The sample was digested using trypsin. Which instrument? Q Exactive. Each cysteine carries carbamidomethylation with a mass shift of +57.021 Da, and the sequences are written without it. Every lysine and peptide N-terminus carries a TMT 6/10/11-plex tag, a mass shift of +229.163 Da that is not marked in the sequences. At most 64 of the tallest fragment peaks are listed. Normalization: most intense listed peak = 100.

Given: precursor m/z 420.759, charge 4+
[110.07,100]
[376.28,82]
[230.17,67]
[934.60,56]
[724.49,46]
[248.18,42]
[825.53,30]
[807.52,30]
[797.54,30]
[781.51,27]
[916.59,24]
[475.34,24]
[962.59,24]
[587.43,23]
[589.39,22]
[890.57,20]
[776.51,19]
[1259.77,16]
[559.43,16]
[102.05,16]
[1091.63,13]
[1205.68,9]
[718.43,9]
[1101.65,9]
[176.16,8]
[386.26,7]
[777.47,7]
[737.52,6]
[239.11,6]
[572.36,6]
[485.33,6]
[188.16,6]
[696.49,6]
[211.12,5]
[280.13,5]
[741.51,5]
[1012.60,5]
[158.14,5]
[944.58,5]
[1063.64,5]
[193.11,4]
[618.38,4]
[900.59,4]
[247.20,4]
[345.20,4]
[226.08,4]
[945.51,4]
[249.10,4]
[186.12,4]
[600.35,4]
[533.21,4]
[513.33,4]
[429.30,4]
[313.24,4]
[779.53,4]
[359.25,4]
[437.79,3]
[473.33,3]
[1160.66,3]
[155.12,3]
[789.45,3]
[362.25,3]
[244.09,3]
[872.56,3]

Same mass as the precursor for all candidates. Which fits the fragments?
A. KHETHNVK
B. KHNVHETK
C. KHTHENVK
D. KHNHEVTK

C, sequence KHTHENVK.

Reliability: 0.99
Fragment assignments:
m/z 102.05: Imm-E
m/z 110.07: Imm-H
m/z 211.12: internal HT-CO
m/z 226.08: internal EN-H2O
m/z 230.17: intact tag
m/z 239.11: internal HT
m/z 244.09: internal EN
m/z 359.25: y1-NH3
m/z 376.28: y1
m/z 475.34: y2
m/z 559.43: a1
m/z 572.36: y3-NH3
m/z 587.43: b1
m/z 589.39: y3
m/z 696.49: a2
m/z 718.43: y4
m/z 724.49: b2
m/z 797.54: a3
m/z 807.52: b3-H2O
m/z 825.53: b3
m/z 934.60: a4
m/z 944.58: b4-H2O
m/z 962.59: b4
m/z 1063.64: a5
m/z 1091.63: b5
m/z 1205.68: b6